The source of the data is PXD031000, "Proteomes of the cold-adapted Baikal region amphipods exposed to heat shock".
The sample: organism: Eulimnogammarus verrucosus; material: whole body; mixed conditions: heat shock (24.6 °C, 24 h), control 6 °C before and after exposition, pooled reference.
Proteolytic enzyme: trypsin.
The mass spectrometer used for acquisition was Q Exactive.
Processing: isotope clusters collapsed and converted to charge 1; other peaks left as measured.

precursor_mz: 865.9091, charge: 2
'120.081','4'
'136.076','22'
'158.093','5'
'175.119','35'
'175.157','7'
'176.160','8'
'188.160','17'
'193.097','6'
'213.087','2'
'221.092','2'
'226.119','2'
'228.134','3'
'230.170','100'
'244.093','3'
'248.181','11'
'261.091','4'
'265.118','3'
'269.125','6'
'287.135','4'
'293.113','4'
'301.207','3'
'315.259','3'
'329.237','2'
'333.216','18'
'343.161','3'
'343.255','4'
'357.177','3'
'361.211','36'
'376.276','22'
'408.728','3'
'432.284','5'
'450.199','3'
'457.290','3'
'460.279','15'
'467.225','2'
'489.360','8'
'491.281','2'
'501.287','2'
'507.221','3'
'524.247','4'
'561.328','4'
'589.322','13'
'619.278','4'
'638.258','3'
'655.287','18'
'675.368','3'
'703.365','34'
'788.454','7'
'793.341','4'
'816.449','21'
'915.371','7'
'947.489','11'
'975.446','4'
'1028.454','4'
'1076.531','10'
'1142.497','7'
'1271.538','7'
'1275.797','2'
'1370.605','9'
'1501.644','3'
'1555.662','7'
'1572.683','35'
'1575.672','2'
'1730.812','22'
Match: (tmt)-MVENIMEMGYER
Match probability: 99%
PTMs: a TMT 6/10/11-plex tag on the N-terminus | Molecular formula: C70[13C]4H120N17[15N]O23S3 | Theoretical neutral mass: 1729.8040 Da | Bond coverage: 10 of 11 | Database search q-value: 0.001 | Order not fixed by the main ion series: Y10-E11
Fragment annotation:
  230.170 tag ion
  361.211 b1
  175.119 y1
  703.365 b4
  136.076 immonium Y
  1730.812 prec
  816.449 b5
  333.216 a1
  655.287 y5
  460.279 b2
  589.322 b3
  947.489 b6
  1076.531 b7
  1370.605 y11
  1142.497 y9
  788.454 a5
  1271.538 y10
  915.371 y7
  193.097 int(GY-CO)
  158.093 y1-NH3
  432.284 a2
  561.328 a3
  261.091 int(ME)
  1028.454 y8
  524.247 y4
  287.135 y2-NH3
  293.113 int(YE)
  343.161 int(VEN)
  507.221 y4-NH3
  450.199 y3-NH3
  228.134 int(NI)
  675.368 a4
  244.093 int(EN)
  357.177 int(ENI)
  638.258 y5-NH3
  265.118 int(YE-CO)
  467.225 y3
  221.092 int(GY)